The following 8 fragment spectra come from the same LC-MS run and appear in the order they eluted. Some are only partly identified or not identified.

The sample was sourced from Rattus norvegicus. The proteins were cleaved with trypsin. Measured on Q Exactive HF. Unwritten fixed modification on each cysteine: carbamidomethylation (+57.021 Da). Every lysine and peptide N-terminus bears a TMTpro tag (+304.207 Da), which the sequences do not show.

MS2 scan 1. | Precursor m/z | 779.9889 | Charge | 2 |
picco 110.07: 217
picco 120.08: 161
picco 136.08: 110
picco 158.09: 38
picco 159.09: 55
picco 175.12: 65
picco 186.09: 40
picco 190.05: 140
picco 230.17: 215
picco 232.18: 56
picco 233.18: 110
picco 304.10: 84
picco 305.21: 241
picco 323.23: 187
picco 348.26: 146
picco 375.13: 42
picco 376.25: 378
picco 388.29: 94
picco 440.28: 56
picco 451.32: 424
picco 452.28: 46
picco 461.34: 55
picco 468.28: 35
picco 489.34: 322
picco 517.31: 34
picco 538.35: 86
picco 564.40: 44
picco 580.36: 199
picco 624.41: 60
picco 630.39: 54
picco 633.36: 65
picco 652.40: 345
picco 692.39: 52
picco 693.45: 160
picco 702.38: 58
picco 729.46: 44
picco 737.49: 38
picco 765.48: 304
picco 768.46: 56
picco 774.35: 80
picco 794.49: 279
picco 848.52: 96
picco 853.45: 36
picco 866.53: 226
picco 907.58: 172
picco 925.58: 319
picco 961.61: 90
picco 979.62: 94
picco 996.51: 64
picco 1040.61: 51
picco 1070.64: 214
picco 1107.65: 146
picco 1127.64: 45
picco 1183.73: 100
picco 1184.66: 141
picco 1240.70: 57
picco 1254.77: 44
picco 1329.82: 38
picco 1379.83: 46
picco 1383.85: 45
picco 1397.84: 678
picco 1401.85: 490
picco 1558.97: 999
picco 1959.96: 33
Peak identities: 451.32 y1 +K | 580.36 y2 +E | 693.45 y3 +L | 794.49 y4 +T | 907.58 y5 +L | 1070.64 y6 +Y | 1183.73 y7 +I | 376.25 b1 +A | 489.34 b2 +I | 652.40 b3 +Y | 765.48 b4 +L | 866.53 b5 +T | 979.62 b6 +L | 848.52 b5-H2O | 961.61 b6-H2O | 348.26 a1 | 461.34 a2 | 624.41 a3 | 737.49 a4 | 1558.97 parent | 136.08 imm. Y | 305.21 cleaved tag
Candidate: AIYLTLEK
Confidence: 0.99
Chemical formula: C61[13C]14H125N11[15N]4O19
Calculated monoisotopic mass: 1557.9627 Da
Explained intensity: 53%
Bonds covered: 7 of 7
Protein's organism: Rattus norvegicus

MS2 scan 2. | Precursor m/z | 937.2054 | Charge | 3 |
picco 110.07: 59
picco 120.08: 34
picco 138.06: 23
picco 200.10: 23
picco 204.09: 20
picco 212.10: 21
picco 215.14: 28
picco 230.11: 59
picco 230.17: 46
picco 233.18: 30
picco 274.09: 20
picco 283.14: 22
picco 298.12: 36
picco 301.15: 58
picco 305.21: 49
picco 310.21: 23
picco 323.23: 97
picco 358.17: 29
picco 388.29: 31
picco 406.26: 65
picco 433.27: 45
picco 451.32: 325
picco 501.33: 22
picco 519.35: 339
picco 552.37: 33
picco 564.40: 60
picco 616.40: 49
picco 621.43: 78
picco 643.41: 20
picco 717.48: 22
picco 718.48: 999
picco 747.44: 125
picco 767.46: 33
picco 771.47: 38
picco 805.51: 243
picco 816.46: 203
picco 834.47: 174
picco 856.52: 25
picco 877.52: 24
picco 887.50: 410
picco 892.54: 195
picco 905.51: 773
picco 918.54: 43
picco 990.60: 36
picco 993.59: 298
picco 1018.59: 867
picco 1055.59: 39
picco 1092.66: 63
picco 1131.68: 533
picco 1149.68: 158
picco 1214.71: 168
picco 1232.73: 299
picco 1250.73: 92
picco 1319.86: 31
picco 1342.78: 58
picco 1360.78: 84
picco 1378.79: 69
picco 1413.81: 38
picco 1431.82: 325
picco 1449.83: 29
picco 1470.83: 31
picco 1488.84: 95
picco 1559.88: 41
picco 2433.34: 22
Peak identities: 451.32 y1 +K | 564.40 y2 +I | 621.43 y3 +G | 718.48 y4 +P | 805.51 y5 +S | 892.54 y6 +S | 993.59 y7 +T | 1092.66 y8 +V | 1149.68 y9 +G | 1250.73 y10 +T | 1378.79 y12 +GA | 1449.83 y13 +A | 406.26 b1 +T | 519.35 b2 +I | 616.40 b3 +P | 747.44 b4 +M | 834.47 b5 +S | 905.51 b6 +A | 1018.59 b7 +I | 1131.68 b8 +I | 1232.73 b9 +T | 1360.78 b10 +Q | 1431.82 b11 +A | 1488.84 b12 +G | 1559.88 b13 +A | 501.33 b2-H2O | 816.46 b5-H2O | 887.50 b6-H2O | 1214.71 b9-H2O | 1342.78 b10-H2O | 1413.81 b11-H2O | 1470.83 b12-H2O | 877.52 a6 | 990.60 a7 | 200.10 QA internal | 212.10 TQ-H2O internal | 215.14 IT internal | 230.11 TQ internal | 283.14 TQA-H2O internal | 301.15 TQA internal | 358.17 TQAG internal | 305.21 cleaved tag
Candidate: TIPMSAIITQAGATGVTSSPGIK
Confidence: 0.99
Chemical formula: C111[13C]14H215N27[15N]4O38S
Calculated monoisotopic mass: 2808.5916 Da
Explained intensity: 91%
Bonds covered: 22 of 22
Protein's organism: Rattus norvegicus

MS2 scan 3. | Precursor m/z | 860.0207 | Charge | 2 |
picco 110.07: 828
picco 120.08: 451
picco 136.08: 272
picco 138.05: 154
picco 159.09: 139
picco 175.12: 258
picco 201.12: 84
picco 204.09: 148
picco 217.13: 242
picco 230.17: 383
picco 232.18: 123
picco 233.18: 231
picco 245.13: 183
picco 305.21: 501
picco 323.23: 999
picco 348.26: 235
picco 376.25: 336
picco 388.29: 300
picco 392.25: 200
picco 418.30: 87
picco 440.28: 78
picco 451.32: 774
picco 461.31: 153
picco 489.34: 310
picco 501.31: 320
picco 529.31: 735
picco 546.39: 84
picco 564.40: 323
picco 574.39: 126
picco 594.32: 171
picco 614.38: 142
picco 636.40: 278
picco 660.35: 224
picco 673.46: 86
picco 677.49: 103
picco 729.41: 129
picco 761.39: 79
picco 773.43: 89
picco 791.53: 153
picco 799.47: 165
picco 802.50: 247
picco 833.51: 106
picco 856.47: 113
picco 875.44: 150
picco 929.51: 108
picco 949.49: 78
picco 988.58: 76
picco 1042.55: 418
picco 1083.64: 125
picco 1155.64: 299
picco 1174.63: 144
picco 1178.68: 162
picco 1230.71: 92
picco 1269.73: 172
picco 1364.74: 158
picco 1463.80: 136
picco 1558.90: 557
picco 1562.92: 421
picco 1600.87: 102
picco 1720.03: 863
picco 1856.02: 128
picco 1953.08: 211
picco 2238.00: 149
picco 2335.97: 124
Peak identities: 451.32 y1 +K | 564.40 y2 +I | 677.49 y3 +I | 791.53 y4 +N | 1083.64 y6 +YE | 1230.71 y7 +F | 376.25 b1 +A | 489.34 b2 +L | 636.40 b3 +F | 799.47 b4 +Y | 1042.55 b6 +EN | 1155.64 b7 +I | 546.39 y2-H2O | 348.26 a1 | 120.08 imm. F | 136.08 imm. Y | 305.21 cleaved tag
Candidate: ALFYENIIK
Confidence: 0.99
Chemical formula: C70[13C]14H133N13[15N]4O20
Calculated monoisotopic mass: 1718.0264 Da
Explained intensity: 31%
Bonds covered: 8 of 8
Protein's organism: Rattus norvegicus

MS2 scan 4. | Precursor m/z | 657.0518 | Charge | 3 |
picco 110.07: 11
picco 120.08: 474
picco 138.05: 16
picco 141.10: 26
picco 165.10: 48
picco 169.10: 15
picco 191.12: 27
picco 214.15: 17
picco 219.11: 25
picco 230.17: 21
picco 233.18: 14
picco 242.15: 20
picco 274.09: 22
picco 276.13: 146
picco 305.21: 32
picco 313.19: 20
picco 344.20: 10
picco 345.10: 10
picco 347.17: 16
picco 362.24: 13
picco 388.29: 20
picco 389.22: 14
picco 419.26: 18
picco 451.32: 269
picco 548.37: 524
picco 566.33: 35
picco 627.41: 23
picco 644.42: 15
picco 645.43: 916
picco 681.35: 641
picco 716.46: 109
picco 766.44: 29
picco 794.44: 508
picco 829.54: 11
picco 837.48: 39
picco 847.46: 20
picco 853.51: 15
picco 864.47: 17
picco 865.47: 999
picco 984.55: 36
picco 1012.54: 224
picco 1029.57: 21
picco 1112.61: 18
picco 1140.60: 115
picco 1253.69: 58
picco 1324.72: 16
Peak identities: 451.32 y1 +K | 548.37 y2 +P | 645.43 y3 +P | 716.46 y4 +A | 829.54 y5 +L | 362.24 b1 +G | 419.26 b2 +G | 566.33 b3 +F | 681.35 b4 +D | 794.44 b5 +L | 865.47 b6 +A | 1012.54 b7 +F | 1140.60 b8 +Q | 1253.69 b9 +L | 1324.72 b10 +A | 627.41 y3-H2O | 847.46 b6-H2O | 766.44 a5 | 837.48 a6 | 984.55 a7 | 1112.61 a8 | 141.10 AP-CO internal | 169.10 AP internal | 191.12 AF-CO internal | 214.15 QL-CO internal | 219.11 AF internal | 242.15 QL internal | 276.13 FQ internal | 313.19 QLA internal | 347.17 AFQ internal | 389.22 FQL internal | 120.08 imm. F | 305.21 cleaved tag
Candidate: GGFDLAFQLAPPK
Confidence: 0.99
Chemical formula: C81[13C]14H147N17[15N]4O23
Calculated monoisotopic mass: 1968.1330 Da
Explained intensity: 96%
Bonds covered: 12 of 12
Protein's organism: Rattus norvegicus

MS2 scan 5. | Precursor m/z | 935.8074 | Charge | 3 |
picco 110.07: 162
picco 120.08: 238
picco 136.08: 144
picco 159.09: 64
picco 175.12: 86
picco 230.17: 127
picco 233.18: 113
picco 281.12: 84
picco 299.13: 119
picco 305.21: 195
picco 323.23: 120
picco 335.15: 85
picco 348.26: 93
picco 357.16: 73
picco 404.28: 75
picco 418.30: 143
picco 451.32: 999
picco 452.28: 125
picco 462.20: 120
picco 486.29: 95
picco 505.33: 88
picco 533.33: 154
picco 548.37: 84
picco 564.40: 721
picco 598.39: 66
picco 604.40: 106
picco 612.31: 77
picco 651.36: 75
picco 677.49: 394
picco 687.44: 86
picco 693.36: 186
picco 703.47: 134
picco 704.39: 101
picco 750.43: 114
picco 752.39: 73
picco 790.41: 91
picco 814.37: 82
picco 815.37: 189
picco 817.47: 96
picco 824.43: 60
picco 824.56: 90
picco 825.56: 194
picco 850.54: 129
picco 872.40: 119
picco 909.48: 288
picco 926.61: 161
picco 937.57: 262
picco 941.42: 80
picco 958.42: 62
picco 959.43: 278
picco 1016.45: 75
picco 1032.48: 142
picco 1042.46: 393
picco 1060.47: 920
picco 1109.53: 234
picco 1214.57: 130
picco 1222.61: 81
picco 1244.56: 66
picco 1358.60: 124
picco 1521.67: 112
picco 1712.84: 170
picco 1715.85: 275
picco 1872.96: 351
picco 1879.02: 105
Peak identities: 451.32 y1 +K | 564.40 y2 +I | 677.49 y3 +L | 824.56 y4 +F | 452.28 b1 +F | 612.31 b2 +C | 814.37 b4 +SD | 958.42 b6 +GS | 281.12 PSN-H2O internal | 299.13 PSN internal | 462.20 PSNY internal | 120.08 imm. F | 136.08 imm. Y | 305.21 cleaved tag
Candidate: FCSDGSTPSNYSCLTFLIK
Confidence: 0.90
Chemical formula: C112[13C]14H195N25[15N]4O38S2
Calculated monoisotopic mass: 2804.4010 Da
Explained intensity: 31%
Bonds covered: 8 of 18
Protein's organism: Rattus norvegicus

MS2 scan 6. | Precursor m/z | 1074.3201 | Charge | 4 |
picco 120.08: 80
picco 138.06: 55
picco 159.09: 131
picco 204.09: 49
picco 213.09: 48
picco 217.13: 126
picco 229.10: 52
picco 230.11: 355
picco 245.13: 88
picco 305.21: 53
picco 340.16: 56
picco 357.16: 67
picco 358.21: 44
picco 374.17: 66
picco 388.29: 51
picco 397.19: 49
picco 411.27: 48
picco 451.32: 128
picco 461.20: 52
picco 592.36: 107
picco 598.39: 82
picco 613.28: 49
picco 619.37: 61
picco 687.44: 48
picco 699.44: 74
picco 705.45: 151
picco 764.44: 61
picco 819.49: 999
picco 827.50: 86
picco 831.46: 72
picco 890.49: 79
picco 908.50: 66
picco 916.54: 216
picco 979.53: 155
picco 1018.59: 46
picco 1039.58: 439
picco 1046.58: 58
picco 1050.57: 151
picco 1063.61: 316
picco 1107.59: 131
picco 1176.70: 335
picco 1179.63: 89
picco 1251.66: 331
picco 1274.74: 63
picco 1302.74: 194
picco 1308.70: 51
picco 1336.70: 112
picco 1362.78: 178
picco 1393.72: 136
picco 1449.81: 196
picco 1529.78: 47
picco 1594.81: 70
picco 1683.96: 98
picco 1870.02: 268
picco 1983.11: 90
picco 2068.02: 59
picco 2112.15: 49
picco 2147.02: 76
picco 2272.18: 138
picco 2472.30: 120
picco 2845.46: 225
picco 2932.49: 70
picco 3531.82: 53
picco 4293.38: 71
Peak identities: 451.32 y1 +K | 598.39 y2 +F | 699.44 y3 +T | 827.50 y4 +Q | 1039.58 y6 +PD | 1251.66 y8 +PD | 1683.96 y9 +K | 1870.02 y11 +GE | 1983.11 y12 +I | 2112.15 y13 +E | 2272.18 y14 +C | 2472.30 y16 +SL | 2845.46 y19 +PFE | 2932.49 y20 +S | 592.36 b3 +SLS | 705.45 b4 +L | 819.49 b5 +N | 916.54 b6 +P | 1063.61 b7 +F | 1176.70 b8 +L | 1362.78 b9 +W | 1449.81 b10 +S | 687.44 b4-H2O | 1046.58 b7-NH3 | 213.09 PD internal | 217.13 PF-CO internal | 230.11 QT internal | 245.13 PF internal | 358.21 PFL internal | 374.17 PFE internal | 461.20 SPFE internal | 619.37 GEK internal | 120.08 imm. F | 159.09 imm. W | 305.21 cleaved tag
Candidate: SLSLNPFLWSPFESLCEIGEKPDPDQTFK
Confidence: 0.99
Chemical formula: C179[13C]21H304N38[15N]6O57S
Calculated monoisotopic mass: 4293.2489 Da
Explained intensity: 72%
Bonds covered: 20 of 28
Protein's organism: Rattus norvegicus

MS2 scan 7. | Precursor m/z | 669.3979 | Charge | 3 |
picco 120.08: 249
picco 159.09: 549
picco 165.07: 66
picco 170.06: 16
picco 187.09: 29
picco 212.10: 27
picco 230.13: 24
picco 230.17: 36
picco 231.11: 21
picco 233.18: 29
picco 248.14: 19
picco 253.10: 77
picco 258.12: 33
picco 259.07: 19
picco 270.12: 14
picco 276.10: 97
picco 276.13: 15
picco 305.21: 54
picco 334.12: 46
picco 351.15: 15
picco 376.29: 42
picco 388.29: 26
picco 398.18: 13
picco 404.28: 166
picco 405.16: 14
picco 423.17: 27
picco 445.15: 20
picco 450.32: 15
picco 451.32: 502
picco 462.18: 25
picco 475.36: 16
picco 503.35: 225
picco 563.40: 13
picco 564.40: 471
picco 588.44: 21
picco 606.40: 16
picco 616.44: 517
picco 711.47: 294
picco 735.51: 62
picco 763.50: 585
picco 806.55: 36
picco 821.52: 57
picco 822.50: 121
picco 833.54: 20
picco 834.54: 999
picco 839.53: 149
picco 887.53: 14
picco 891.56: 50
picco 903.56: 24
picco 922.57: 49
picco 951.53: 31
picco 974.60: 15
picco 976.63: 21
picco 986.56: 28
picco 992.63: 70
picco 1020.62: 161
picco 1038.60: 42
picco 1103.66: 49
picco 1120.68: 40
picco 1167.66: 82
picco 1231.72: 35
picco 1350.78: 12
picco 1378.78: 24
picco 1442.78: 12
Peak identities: 451.32 y1 +K | 564.40 y2 +L | 711.47 y3 +F | 839.53 y4 +Q | 986.56 y5 +M[Oxidation] | 404.28 b1 +V | 503.35 b2 +V | 616.44 b3 +L | 763.50 b4 +F | 834.54 b5 +A | 1020.62 b6 +W | 1167.66 b7 +M[Oxidation] | 1442.78 b9 +QF | 821.52 y4-H2O | 822.50 y4-NH3 | 922.57 y5-CH4SO | 1103.66 b7-CH4SO | 1231.72 b8-CH4SO | 1378.78 b9-CH4SO | 376.29 a1 | 475.36 a2 | 588.44 a3 | 735.51 a4 | 806.55 a5 | 992.63 a6 | 230.13 AW-CO internal | 248.14 QF-CO internal | 258.12 AW internal | 276.10 M[Oxidation]Q internal | 276.13 QF internal | 334.12 WM[Oxidation] internal | 405.16 AWM[Oxidation] internal | 423.17 M[Oxidation]QF internal | 462.18 WM[Oxidation]Q internal | 120.08 imm. F | 159.09 imm. W | 305.21 cleaved tag
Candidate: VVLFAWM[Oxidation]QFLK
Confidence: 0.99
Chemical formula: C86[13C]14H154N16[15N]4O20S
Calculated monoisotopic mass: 2005.1720 Da
Explained intensity: 89%
Bonds covered: 10 of 10

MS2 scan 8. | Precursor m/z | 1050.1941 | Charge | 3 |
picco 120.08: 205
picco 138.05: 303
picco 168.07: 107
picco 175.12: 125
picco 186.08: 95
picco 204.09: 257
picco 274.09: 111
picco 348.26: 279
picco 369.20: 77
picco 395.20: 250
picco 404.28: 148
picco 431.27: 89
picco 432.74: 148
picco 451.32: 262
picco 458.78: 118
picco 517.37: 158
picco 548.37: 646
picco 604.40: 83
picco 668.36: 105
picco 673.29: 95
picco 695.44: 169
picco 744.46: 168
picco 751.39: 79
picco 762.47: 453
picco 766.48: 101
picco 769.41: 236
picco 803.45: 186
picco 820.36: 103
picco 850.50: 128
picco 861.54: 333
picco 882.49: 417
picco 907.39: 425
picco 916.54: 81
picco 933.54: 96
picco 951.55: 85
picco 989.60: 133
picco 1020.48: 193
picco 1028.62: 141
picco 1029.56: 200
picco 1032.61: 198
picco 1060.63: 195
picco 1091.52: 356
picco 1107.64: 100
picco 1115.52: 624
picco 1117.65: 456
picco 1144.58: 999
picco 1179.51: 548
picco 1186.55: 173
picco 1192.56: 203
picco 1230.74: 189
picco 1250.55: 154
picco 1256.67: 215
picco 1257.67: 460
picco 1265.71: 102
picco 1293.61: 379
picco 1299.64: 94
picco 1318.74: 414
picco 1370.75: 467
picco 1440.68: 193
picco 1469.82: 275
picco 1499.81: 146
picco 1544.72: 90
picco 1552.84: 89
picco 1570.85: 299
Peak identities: 175.12 y1 +R | 1179.51 y11 | 1250.55 y12 +A | 668.36 b3 +YAE | 769.41 b4 +T | 882.49 b5 +L | 1029.56 b6 +F | 1144.58 b7 +D | 1257.67 b8 +I | 1370.75 b9 +L | 1469.82 b10 +V | 1115.52 y11-CH4SO | 1186.55 y12-CH4SO | 1299.64 y13-CH4SO | 1544.72 y16-CH4SO | 751.39 b4-H2O | 120.08 imm. F
Candidate: YAETLFDILVAGGMLAPGGTLADDM[Oxidation]MR
Confidence: 0.55
Other contenders: YAETLFDILVAGGMLAPGGTLADDMM[Oxidation]R 0.35
The doubt is over which residue is modified.
Protein's organism: Rattus norvegicus